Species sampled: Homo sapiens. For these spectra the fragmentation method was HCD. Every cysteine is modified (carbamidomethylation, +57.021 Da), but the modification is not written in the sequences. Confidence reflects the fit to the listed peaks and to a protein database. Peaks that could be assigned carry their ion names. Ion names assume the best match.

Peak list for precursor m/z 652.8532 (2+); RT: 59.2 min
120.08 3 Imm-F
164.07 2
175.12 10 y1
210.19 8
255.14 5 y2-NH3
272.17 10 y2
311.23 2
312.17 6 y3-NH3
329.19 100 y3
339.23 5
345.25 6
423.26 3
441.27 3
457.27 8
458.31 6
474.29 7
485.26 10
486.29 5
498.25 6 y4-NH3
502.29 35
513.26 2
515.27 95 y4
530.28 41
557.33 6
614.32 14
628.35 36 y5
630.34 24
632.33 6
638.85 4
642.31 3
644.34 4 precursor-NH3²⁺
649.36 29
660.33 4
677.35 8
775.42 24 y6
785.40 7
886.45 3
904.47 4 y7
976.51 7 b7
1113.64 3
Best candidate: PRFQ[+0.9840]FLWGPR
Confidence: 85%
Chemical formula: C64H89N17O13
Taxon: Homo sapiens
Measured neutral mass: 1303.692 Da